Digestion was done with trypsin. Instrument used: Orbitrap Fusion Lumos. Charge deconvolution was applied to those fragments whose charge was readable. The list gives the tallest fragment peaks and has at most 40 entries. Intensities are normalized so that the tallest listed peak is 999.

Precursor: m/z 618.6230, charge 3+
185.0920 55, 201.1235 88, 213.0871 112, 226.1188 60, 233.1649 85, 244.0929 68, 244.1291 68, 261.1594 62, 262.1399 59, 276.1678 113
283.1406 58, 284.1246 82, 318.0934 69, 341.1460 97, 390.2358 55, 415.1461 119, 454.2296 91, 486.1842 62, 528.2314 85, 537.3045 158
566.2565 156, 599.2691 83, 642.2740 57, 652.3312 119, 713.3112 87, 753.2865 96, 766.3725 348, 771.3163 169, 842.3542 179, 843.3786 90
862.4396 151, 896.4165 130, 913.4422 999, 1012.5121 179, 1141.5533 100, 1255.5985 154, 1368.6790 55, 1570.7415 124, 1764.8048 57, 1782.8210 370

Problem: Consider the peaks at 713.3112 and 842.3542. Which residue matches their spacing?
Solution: With a residue mass of 129.0426, glutamate (E) matches the gap of 129.0430.

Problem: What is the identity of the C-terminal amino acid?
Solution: Lysine, symbol K.

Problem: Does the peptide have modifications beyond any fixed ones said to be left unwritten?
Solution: No modifications to list.

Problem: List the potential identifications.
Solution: APDSDINEVFNDFKDK
Confidence: 0.99

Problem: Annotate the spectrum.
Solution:
PD-28 internal 185.0920
PD internal 213.0871
NE internal 244.0929
y2-18 244.1291
y2 262.1399
b3 284.1246
DSD internal 318.0934
y3 390.2358
PDSD internal 415.1461
b5 486.1842
PDSDI internal 528.2314
y4 537.3045
b6 599.2691
PDSDIN internal 642.2740
y5 652.3312
b7 713.3112
y6 766.3725
b8 842.3542
y7-17 896.4165
y7 913.4422
y8 1012.5121
y9 1141.5533
y10 1255.5985
y11 1368.6790
y13 1570.7415
y15-18 1764.8048
y15 1782.8210

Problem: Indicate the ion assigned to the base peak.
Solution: The ion at m/z 913.4422 is y7, corresponding to the last 7 residues (FNDFKDK), charge 1+.

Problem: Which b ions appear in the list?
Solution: b3, b5, b6, b7 and b8.